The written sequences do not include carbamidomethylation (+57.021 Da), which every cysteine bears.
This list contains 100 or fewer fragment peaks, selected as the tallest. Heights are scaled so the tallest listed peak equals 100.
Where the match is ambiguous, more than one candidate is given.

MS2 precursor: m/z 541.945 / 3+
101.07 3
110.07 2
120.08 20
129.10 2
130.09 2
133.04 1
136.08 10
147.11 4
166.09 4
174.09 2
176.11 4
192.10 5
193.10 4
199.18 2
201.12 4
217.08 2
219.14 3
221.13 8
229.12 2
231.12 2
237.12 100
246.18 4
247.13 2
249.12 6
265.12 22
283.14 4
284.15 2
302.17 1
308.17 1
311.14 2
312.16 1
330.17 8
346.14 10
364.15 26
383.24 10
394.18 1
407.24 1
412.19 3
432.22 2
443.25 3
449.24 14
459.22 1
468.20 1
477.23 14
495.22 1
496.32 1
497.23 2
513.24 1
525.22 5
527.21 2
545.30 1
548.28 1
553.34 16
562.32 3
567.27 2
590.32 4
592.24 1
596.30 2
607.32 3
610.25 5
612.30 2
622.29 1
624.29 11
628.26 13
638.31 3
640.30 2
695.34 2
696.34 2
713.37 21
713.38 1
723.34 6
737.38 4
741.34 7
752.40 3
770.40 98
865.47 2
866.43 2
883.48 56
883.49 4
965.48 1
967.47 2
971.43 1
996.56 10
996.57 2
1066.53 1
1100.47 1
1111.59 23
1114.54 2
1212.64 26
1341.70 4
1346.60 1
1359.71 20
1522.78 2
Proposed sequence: TYFTDILGCGLHVK
Confidence: 0.99
Mods: only the fixed ones | Formula: C74H114N18O21S | Monoisotopic mass: 1622.8127 Da | Matched intensity: 79% | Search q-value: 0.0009 | Protein: Heme lipoprotein (A0A1Z5LBS2) | Location: 254-267 | Species: Ornithodoros moubata | Order not shown by the fragments: none
Fragment matches: 147.11 y1, 246.18 y2, 383.24 y3, 496.32 y4, 553.34 y5, 713.38 y6, 770.40 y7, 883.48 y8, 996.57 y9, 1111.59 y10, 1212.64 y11, 1359.71 y12, 1522.78 y13, 265.12 b2, 412.19 b3, 513.24 b4, 628.26 b5, 741.34 b6, 129.10 y1-H2O, 130.09 y1-NH3, 696.34 y6-NH3, 1341.70 y12-H2O, 394.18 b3-H2O, 495.22 b4-H2O, 610.25 b5-H2O, 723.34 b6-H2O, 237.12 a2, 201.12 int. DI-CO, 217.08 int. TD, 221.13 int. FT-CO, 229.12 int. DI, 231.12 int. FT-H2O, 249.12 int. FT, 283.14 int. YF-CO, 308.17 int. GLH, 311.14 int. YF, 312.16 int. TDI-H2O, 330.17 int. TDI, 346.14 int. FTD-H2O, 364.15 int. FTD, 407.24 int. GLHV, 443.25 int. TDIL, 468.20 int. CGLH, 477.23 int. FTDI, 527.21 int. YFTD, 110.07 imm. H, 120.08 imm. F, 133.04 imm. C(cam), 136.08 imm. Y

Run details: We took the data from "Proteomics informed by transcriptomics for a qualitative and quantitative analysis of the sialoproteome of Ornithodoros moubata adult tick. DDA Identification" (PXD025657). Sample from Ornithodoros moubata. Conditions of this sample: material: saliva; time: adult. For digestion, trypsin was used. Recorded on TripleTOF 6600.